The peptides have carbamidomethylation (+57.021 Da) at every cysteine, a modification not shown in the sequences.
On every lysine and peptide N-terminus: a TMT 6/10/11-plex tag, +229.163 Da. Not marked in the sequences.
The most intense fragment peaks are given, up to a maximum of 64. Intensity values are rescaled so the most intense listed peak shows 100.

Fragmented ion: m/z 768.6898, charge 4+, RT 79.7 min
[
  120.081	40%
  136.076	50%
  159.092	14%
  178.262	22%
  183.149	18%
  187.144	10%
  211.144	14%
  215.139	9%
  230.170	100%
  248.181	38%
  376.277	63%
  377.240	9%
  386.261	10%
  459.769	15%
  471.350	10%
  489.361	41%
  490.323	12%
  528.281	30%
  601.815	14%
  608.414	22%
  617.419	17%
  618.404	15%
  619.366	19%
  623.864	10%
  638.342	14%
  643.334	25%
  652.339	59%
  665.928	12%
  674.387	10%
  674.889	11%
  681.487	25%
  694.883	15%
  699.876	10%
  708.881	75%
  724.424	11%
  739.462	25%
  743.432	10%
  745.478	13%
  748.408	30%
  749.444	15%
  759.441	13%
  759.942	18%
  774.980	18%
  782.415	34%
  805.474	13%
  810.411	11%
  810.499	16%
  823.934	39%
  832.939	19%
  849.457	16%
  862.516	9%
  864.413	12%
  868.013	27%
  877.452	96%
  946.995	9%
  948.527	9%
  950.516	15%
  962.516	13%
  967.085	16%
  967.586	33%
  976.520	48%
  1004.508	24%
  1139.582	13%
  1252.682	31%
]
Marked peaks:
376.277: y1 +K
489.361: y2 +L
618.404: y3 +E
749.444: y4 +M
1252.682: y9
805.474: y10++ +K
967.085: y13++ +PLL
377.240: b1 +F
490.323: b2 +L
619.366: b3 +E
748.408: b4 +E
877.452: b5 +E
976.520: b6 +V
1139.582: b7 +Y
471.350: y2-H2O
849.457: a5
948.527: a6
681.487: internal-PLLK
120.081: F immonium
136.076: Y immonium
230.170: whole tag
967.586: y13++ iso1
Best candidate: FLEEEVYPLLKPYGSVMELK
Probability: 0.99
Chemical formula: C137[13C]12H234N25[15N]3O38S
Theoretical neutral mass: 3070.7273 Da
Share of listed intensity explained: 46%
Neutral mass: 3070.730 Da

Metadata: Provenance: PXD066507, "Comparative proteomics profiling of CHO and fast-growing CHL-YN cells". The analysed material came from Cricetulus griseus. Experimental condition: tmt channels: CHO-K1-IgG cells, CHL-YN-IgG cells, lung tissue (triplicates); fraction: 12. Digest: trypsin. How were the spectra acquired? On Orbitrap Fusion Lumos, using HCD.